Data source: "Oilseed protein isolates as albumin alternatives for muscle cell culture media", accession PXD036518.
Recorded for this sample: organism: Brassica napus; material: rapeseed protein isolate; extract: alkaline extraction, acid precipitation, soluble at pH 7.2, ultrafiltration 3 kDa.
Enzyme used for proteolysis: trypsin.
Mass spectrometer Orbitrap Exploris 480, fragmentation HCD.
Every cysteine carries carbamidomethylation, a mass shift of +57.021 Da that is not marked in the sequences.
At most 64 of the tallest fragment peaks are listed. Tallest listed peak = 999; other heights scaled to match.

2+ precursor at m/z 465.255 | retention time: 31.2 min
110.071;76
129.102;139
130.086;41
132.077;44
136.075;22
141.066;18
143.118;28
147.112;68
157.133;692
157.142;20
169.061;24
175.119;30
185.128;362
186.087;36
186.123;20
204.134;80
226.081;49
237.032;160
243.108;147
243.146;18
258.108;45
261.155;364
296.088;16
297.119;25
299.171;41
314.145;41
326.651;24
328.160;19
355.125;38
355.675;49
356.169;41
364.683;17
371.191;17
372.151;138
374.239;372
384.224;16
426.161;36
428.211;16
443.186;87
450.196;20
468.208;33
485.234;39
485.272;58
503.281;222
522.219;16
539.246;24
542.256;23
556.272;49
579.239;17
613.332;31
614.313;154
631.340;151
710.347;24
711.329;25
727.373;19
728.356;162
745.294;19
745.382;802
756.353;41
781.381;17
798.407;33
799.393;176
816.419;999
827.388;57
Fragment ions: y1 (147.112), y2 (204.134), y3 (261.155), y4 (374.239), y5 (503.281), y6 (631.340), y7 (745.382), y8 (816.419), b2 (185.128), b3 (299.171), b5 (556.272), y1-H2O (129.102), y1-NH3 (130.086), y2-H2O (186.123), y3-H2O (243.146), y5-H2O (485.272), y6-H2O (613.332), y6-NH3 (614.313), y7-H2O (727.373), y7-NH3 (728.356), y7-NH3 2+ (364.683), y8-H2O (798.407), y8-NH3 (799.393), b5-NH3 (539.246), a2 (157.133), AN internal (186.087), NQ internal (243.108), QE internal (258.108), ANQ internal (314.145), QEL internal (371.191), NQE internal (372.151), QELG internal (428.211), ANQE internal (443.186), NQEL internal (485.234)
Putative peptide: IANQELGGK - almost certain
Formula: C39H68N12O14
Matched intensity: 85%
Precursor neutral mass: 928.495 Da